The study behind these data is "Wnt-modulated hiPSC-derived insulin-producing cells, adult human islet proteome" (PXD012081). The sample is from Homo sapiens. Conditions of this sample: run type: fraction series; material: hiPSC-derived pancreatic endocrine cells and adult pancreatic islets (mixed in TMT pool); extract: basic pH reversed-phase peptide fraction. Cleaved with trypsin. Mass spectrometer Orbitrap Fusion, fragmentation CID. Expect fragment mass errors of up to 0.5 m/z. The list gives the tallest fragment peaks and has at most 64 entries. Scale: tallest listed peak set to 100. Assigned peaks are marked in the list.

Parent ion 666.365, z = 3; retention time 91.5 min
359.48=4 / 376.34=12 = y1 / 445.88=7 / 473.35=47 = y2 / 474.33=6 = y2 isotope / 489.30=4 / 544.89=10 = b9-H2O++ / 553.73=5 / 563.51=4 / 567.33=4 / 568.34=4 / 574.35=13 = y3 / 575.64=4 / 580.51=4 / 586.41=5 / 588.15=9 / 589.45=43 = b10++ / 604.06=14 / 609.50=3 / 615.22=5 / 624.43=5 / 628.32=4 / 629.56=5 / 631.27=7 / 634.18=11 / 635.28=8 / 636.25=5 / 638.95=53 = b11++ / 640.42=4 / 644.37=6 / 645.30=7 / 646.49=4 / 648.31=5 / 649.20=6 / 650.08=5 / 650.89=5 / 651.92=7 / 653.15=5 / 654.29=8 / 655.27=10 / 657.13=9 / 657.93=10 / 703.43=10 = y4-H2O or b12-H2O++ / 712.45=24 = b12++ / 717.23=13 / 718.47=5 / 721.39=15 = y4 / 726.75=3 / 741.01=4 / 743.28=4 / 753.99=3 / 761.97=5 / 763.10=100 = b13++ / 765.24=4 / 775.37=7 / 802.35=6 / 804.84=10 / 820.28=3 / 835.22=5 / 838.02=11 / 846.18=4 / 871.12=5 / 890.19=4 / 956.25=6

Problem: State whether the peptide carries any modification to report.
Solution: Yes, the following: a TMT 6/10/11-plex tag on the N-terminus, carbamidomethylation on C3 and a TMT 6/10/11-plex tag on K15.

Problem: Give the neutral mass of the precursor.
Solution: The value is 1996.073 Da, the product of (m/z − 1.00728) and 3.

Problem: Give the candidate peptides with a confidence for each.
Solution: [TMT6plex]-ASC[Carbamidomethyl]SALASEAVFTPK[TMT6plex]
Probability: 99%
Next best: -

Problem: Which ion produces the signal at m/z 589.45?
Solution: m/z 589.45 is labelled b10++, which refers to the first 10 residues (ASCSALASEA), charge 2+.

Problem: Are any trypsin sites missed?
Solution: No missed cleavages.